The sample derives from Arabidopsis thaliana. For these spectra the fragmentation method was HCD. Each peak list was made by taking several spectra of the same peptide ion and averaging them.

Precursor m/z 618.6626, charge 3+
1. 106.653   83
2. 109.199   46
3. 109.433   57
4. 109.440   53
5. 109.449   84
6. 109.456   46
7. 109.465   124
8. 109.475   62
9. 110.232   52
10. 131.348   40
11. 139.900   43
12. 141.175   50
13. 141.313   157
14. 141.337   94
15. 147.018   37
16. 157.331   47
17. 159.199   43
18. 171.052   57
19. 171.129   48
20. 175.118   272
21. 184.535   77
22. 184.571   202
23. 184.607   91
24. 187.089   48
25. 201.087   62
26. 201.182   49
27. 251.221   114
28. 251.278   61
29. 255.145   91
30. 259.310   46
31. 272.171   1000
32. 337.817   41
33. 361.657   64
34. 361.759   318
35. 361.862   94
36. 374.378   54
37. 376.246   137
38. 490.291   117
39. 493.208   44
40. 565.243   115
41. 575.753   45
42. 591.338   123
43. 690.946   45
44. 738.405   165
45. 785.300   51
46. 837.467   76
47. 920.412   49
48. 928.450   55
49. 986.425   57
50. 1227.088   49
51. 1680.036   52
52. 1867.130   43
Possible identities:
* [iTRAQ8plex]-ANTFVAEVMSLDPR [0.99]
Mods: an iTRAQ 8-plex tag on the N-terminus | Molecular formula: C74[13C]7H132N21[15N]O25S | Calculated monoisotopic mass: 1852.9660 Da | Share of listed intensity explained: 40% | Backbone bonds with an ion: 7 of 13 | Protein match: Malate dehydrogenase 1, peroxisomal (PMDH1, O82399) | Position in protein: 195-208 | Order not shown by the fragments: A6-D12
Ion assignments:
1. 106.653   83 = n/a
2. 109.199   46 = n/a
3. 109.433   57 = n/a
4. 109.440   53 = n/a
5. 109.449   84 = n/a
6. 109.456   46 = n/a
7. 109.465   124 = n/a
8. 109.475   62 = n/a
9. 110.232   52 = n/a
10. 131.348   40 = n/a
11. 139.900   43 = n/a
12. 141.175   50 = n/a
13. 141.313   157 = n/a
14. 141.337   94 = n/a
15. 147.018   37 = n/a
16. 157.331   47 = n/a
17. 159.199   43 = n/a
18. 171.052   57 = n/a
19. 171.129   48 = n/a
20. 175.118   272 = y1
21. 184.535   77 = n/a
22. 184.571   202 = n/a
23. 184.607   91 = n/a
24. 187.089   48 = n/a
25. 201.087   62 = n/a
26. 201.182   49 = n/a
27. 251.221   114 = n/a
28. 251.278   61 = n/a
29. 255.145   91 = y2-NH3
30. 259.310   46 = n/a
31. 272.171   1000 = y2
32. 337.817   41 = n/a
33. 361.657   64 = n/a
34. 361.759   318 = n/a
35. 361.862   94 = n/a
36. 374.378   54 = n/a
37. 376.246   137 = b1
38. 490.291   117 = b2
39. 493.208   44 = n/a
40. 565.243   115 = n/a
41. 575.753   45 = n/a
42. 591.338   123 = b3
43. 690.946   45 = n/a
44. 738.405   165 = b4
45. 785.300   51 = n/a
46. 837.467   76 = b5
47. 920.412   49 = n/a
48. 928.450   55 = y8-H2O
49. 986.425   57 = n/a
50. 1227.088   49 = n/a
51. 1680.036   52 = n/a
52. 1867.130   43 = n/a